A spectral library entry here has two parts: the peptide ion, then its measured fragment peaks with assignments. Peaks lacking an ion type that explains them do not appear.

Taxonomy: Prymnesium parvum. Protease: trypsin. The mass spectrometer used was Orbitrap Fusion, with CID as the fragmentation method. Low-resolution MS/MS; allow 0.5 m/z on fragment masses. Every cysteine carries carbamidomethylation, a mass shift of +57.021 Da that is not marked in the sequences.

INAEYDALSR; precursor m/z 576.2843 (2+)
175.18  6 [y1]
211.16  6 [b2-NH3]
228.13  45 [b2]
262.09  15 [y2]
299.14  16 [b3]
375.16  11 [y3]
411.21  19 [b4-NH3]
412.21  5 [b4-NH3 13C]
428.24  18 [b4]
446.23  12 [y4]
561.38  18 [y5]
568.10  100 [p-NH3^2+]
591.30  8 [b5]
724.41  26 [y6]
853.36  14 [y7]
924.48  22 [y8]
Probability: 0.99

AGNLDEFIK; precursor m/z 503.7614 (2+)
147.14  8 [y1]
242.22  4 [y2-H2O]
243.08  17 [b3]
260.21  6 [y2]
328.21  16 [a4]
356.20  19 [b4]
407.28  4 [y3]
439.70  18 [y7^2+]
453.28  4 [b5-H2O]
454.25  5 [b5-NH3]
471.22  7 [b5]
494.78  100 [p-H2O^2+]
536.32  16 [y4]
651.32  43 [y5]
652.36  17 [y5 13C]
730.35  4 [b7-NH3]
764.45  19 [y6]
832.47  4 [a8]
843.48  10 [b8-NH3]
844.47  4 [b8-NH3 13C]
860.44  12 [b8]
878.60  7 [y7]
879.51  4 [y7 13C]
Probability: 0.99

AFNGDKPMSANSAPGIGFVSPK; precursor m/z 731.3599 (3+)
244.17  3 [y2]
331.22  5 [y3]
451.29  19 [y9^2+]
505.12  2 [b5]
567.33  2 [b11^2+]
587.37  3 [y12^2+]
633.29  3 [b6]
634.27  7 [y6]
637.31  24 [b13-H2O^2+]
646.34  19 [b13^2+]
713.48  15 [b7-NH3]
747.64  3 [y7]
804.67  3 [y8]
901.58  100 [y9]
902.60  20 [y9 13C]
972.44  9 [y10]
973.62  2 [y10 13C]
987.59  3 [y20^2+]
1019.41  4 [b10]
1291.59  11 [b13]
Probability: 0.99

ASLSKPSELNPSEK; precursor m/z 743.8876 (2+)
359.21  16 [b4]
460.15  11 [y4]
487.42  4 [b5]
608.30  8 [y11^2+]
687.45  13 [y6]
734.73  26 [p-H2O^2+]
1000.54  100 [y9]
1001.48  46 [y9 13C]
1027.60  7 [b10]
Probability: 0.99